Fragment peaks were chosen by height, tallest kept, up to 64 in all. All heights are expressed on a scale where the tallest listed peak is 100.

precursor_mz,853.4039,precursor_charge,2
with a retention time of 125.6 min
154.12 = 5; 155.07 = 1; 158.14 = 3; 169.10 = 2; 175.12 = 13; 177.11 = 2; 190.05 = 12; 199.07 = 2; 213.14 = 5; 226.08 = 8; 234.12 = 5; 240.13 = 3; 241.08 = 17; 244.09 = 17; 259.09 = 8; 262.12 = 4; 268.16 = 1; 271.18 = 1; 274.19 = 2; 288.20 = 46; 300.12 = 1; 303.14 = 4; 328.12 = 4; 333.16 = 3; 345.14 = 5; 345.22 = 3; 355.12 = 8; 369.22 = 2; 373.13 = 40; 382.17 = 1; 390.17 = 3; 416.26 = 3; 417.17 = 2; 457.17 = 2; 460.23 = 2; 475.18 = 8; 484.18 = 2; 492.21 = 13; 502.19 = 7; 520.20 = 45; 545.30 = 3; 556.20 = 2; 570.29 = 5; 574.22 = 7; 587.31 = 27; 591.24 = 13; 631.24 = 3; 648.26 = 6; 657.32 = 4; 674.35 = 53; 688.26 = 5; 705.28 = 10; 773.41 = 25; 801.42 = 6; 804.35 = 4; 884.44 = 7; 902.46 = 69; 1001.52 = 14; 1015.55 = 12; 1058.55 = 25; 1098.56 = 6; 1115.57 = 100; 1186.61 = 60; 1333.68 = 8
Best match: (+42.01)-SENFAGGVEVSPSDLR
Probability: 0.99
Molecular formula: C72H112N20O28
Calculated mass: 1704.7955 Da
Share of listed intensity explained: 87%
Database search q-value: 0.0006
Neutral mass: 1704.793 Da
Residues whose order the peaks leave open: S1-E2, P12-D14
Fragment annotation: y1 at 175.12, int(EN-H2O) at 226.08, int(NF-CO) at 234.12, b2-H2O at 241.08, int(EN) at 244.09, b2 at 259.09, int(NF) at 262.12, y2-NH3 at 271.18, y2 at 288.20, int(PSD) at 300.12, int(NFA) at 333.16, a3 at 345.14, b3-H2O at 355.12, b3 at 373.13, a4 at 492.21, b4-H2O at 502.19, b4 at 520.20, y5-NH3 at 570.29, b5-NH3 at 574.22, y5 at 587.31, b5 at 591.24, b6-NH3 at 631.24, b6 at 648.26, y6-NH3 at 657.32, y6 at 674.35, b7-NH3 at 688.26, b7 at 705.28, y7 at 773.41, b8 at 804.35, y8-H2O at 884.44, y8 at 902.46, y9 at 1001.52, y10 at 1058.55, y11 at 1115.57, y12 at 1186.61, y13 at 1333.68

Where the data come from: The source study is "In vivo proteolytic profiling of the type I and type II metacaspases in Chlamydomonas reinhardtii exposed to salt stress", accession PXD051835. Derived from Chlamydomonas reinhardtii. Protein cleavage by trypsin. The spectra were recorded on Q Exactive HF.